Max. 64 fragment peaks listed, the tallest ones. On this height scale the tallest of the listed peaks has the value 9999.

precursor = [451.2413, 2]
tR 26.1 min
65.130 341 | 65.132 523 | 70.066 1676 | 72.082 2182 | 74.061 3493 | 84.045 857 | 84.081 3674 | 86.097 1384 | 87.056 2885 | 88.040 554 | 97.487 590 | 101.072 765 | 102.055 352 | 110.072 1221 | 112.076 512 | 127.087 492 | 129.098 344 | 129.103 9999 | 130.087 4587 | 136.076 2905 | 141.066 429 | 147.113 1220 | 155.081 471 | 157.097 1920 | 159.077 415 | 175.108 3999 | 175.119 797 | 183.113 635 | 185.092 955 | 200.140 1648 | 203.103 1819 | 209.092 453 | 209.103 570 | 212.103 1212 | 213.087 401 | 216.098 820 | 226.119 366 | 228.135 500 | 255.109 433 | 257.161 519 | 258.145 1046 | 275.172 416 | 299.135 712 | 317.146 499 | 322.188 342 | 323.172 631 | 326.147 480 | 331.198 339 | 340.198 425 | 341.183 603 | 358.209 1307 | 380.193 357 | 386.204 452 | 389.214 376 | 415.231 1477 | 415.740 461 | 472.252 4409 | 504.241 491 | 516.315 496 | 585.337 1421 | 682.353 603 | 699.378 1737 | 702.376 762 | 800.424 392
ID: TTNIGGPNK (99%)
PTMs: none; Formula: C37H64N12O14; Precursor error: +1.7 ppm; Order taken from the database: P7-N8
Explained peaks: {"129.103": "y1-H2O", "130.087": "y1-NH3", "472.252": "y5", "175.108": "a2", "84.081": "immonium K-NH3", "74.061": "a1", "87.056": "immonium N", "203.103": "b2", "699.378": "y7", "70.066": "immonium P", "200.140": "internal NI-CO", "415.231": "y4", "585.337": "y6", "86.097": "immonium L/I", "358.209": "y3", "147.113": "y1", "212.103": "internal PN", "185.092": "b2-H2O", "216.098": "internal TN", "299.135": "b3-H2O", "341.183": "y3-NH3", "682.353": "y7-NH3", "228.135": "internal NI", "317.146": "b3", "127.087": "internal GP-CO", "326.147": "internal GGPN", "155.081": "internal GP", "386.204": "internal TNIG", "340.198": "y3-H2O", "800.424": "y8"}

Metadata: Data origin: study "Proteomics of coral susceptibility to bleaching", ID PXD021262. Experimental condition: organism: Montipora capitata; material: coral tissue and skeletal matrix. The digest was prepared with trypsin. For these measurements the instrument was Q Exactive and fragmentation was done by HCD.